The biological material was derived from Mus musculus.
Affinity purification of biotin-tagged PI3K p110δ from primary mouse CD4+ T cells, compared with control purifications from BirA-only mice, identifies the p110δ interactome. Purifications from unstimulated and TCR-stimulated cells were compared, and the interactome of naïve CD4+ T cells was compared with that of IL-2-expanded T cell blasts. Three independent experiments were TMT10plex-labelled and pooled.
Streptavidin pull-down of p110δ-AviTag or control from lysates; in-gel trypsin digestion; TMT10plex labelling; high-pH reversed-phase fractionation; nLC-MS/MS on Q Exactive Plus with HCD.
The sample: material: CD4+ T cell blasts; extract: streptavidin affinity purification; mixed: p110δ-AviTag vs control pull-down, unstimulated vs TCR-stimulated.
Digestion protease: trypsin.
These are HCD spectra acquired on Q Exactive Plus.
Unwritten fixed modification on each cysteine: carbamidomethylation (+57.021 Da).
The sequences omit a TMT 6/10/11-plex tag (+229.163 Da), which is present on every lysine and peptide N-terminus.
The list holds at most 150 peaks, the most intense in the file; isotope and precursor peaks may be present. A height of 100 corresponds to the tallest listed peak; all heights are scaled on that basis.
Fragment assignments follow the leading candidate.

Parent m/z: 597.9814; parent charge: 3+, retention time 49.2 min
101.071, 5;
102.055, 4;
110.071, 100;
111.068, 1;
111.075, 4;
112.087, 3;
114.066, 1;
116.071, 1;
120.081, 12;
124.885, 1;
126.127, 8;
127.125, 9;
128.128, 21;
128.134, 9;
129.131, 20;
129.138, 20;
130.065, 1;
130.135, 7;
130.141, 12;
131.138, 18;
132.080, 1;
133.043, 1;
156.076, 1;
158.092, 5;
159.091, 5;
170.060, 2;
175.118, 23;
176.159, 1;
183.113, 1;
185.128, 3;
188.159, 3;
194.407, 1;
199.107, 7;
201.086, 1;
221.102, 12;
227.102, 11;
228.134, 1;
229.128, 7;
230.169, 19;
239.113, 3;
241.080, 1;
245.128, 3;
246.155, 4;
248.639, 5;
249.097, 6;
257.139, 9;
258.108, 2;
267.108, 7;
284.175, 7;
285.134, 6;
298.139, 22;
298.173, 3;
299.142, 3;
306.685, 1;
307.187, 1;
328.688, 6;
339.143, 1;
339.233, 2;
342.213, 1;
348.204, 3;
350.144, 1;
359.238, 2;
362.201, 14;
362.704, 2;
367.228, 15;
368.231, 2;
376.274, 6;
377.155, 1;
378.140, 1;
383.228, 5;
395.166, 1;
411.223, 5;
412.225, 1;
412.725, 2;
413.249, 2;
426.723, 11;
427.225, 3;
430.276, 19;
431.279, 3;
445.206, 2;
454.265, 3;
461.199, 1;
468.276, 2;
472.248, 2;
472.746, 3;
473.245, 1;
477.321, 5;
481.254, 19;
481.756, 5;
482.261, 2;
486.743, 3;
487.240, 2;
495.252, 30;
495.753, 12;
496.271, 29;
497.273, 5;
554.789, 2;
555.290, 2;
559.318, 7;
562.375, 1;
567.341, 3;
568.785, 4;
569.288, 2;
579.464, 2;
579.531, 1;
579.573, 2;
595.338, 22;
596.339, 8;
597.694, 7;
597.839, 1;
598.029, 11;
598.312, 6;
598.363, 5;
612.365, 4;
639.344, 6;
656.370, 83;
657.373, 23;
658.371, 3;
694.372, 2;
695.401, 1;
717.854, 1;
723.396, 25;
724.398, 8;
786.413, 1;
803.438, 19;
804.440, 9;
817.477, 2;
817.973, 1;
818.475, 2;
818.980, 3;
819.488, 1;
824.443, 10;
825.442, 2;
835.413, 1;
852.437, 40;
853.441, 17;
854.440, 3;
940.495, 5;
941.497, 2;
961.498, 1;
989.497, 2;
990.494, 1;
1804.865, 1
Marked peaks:
m/z 175.12: y1 +R
m/z 246.16: y2 +A
m/z 359.24: y3 +L
m/z 430.28: y4 +A
m/z 559.32: y5 +E
m/z 656.37: y6 +P
m/z 328.69: y6++
m/z 803.44: y7 +F
m/z 940.50: y8 +H
m/z 367.23: b1 +H
m/z 496.27: b2 +E
m/z 248.64: b2++
m/z 595.34: b3 +V
m/z 298.17: b3++
m/z 723.40: b4 +Q
m/z 362.20: b4++
m/z 852.44: b5 +E
m/z 426.72: b5++
m/z 989.50: b6 +H
m/z 495.25: b6++
m/z 568.79: b7++ +F
m/z 158.09: y1-NH3
m/z 229.13: y2-NH3
m/z 342.21: y3-NH3
m/z 413.25: y4-NH3
m/z 639.34: y6-NH3
m/z 786.41: y7-NH3
m/z 835.41: b5-NH3
m/z 486.74: b6-NH3++
m/z 339.23: a1
m/z 468.28: a2
m/z 567.34: a3
m/z 695.40: a4
m/z 824.44: a5
m/z 961.50: a6
m/z 185.13: int. AL
m/z 199.11: int. PE-CO
m/z 201.09: int. EA
m/z 227.10: int. PE
m/z 228.13: int. VQ
m/z 239.11: int. EH-CO
m/z 245.13: int. FP
m/z 249.10: int. EH-H2O
m/z 257.14: int. HF-CO
m/z 258.11: int. QE
m/z 267.11: int. EH
m/z 285.13: int. HF
m/z 298.14: int. PEA
m/z 377.16: int. QEH-H2O
m/z 395.17: int. QEH
m/z 411.22: int. PEAL
m/z 445.21: int. FPEA
m/z 482.26: int. PEALA
m/z 101.07: Q immonium
m/z 102.06: E immonium
m/z 110.07: H immonium
m/z 112.09: R-NH3 immonium
m/z 120.08: F immonium
m/z 230.17: tag ion
m/z 126.13: tag reporter
m/z 127.13: tag reporter
m/z 128.13: tag reporter
m/z 128.13: tag reporter
m/z 129.13: tag reporter
m/z 129.14: tag reporter
m/z 130.14: tag reporter
m/z 130.14: tag reporter
m/z 131.14: tag reporter
m/z 111.08: H immonium isotope
m/z 299.14: int. PEA isotope
m/z 362.70: b4++ isotope
m/z 368.23: b1 isotope
m/z 412.23: int. PEAL isotope
m/z 427.23: b5++ isotope
m/z 431.28: y4 isotope
m/z 495.75: b6++ isotope
m/z 497.27: b2 isotope
m/z 569.29: b7++ isotope
m/z 596.34: b3 isotope
m/z 657.37: y6 isotope
m/z 658.37: y6 2nd isotope
m/z 724.40: b4 isotope
m/z 804.44: y7 isotope
m/z 825.44: a5 isotope
m/z 853.44: b5 isotope
m/z 854.44: b5 2nd isotope
m/z 941.50: y8 isotope
m/z 990.49: b6 isotope
Hits:
1. HEVQEHFPEALAR [very high, 99%]
PTMs: only the fixed ones; Formula: C77[13C]4H123N22[15N]O23; Theoretical neutral mass: 1790.9267 Da; Backbone bonds with an ion: 12 of 12; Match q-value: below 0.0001; Precursor neutral mass: 1790.922 Da; Residues whose order the peaks leave open: none